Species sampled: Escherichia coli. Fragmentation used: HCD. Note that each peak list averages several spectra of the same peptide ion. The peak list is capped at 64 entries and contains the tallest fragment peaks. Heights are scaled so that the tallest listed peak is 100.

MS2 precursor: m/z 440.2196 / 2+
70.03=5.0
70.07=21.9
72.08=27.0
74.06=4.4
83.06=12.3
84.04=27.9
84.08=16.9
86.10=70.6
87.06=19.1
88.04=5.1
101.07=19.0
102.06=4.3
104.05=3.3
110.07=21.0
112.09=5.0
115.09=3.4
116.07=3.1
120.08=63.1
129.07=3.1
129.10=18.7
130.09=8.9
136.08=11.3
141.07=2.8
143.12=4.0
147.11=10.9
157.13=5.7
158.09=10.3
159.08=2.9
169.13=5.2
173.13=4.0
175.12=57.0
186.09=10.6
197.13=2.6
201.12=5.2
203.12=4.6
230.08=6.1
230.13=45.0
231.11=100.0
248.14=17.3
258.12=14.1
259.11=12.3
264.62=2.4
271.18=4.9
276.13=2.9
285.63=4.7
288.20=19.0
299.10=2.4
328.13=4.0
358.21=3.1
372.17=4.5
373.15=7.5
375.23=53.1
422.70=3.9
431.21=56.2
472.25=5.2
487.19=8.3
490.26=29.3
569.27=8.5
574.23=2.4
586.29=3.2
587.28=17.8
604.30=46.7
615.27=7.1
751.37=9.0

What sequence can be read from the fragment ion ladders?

The 2+ precursor at m/z 440.2196 corresponds to a neutral mass of 878.425 Da.

With water plus a proton (19.018) as the starting point, the y ladder from the C-terminus reads:
y1 175.12: +156.10 = R
y2 288.20: +113.08 = L/I
y3 375.23: +87.03 = S
y4 490.26: +115.03 = D
y5 604.30: +114.04 = N
y6 751.37: +147.07 = F
Taking the last y ion from MH+ leaves 128.06 = Q

Sequence matched: QFNDSLR (theoretical mass 878.425 Da). The steps do not tell L from I, so the letters chosen there are not shown by the ladders.

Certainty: 0.99
Interpreted peaks: 84.04 = Imm-Q-NH3, 86.10 = Imm-L/I, 87.06 = Imm-N, 88.04 = Imm-D, 101.07 = a1+, 112.09 = Imm-R-NH3, 120.08 = Imm-F, 158.09 = y1-NH3+, 173.13 = SL-CO internal, 175.12 = y1+, 201.12 = SL internal, 230.08 = ND internal, 248.14 = a2+, 258.12 = b2-H2O+, 259.11 = b2-NH3+, 271.18 = y2-NH3+, 276.13 = b2+, 288.20 = y2+, 358.21 = y3-NH3+, 372.17 = b3-H2O+, 373.15 = b3-NH3+, 375.23 = y3+, 431.21 = parent-H2O++, 472.25 = y4-H2O+, 487.19 = b4-H2O+, 490.26 = y4+, 574.23 = b5-H2O+, 586.29 = y5-H2O+, 587.28 = y5-NH3+, 604.30 = y5+, 751.37 = y6+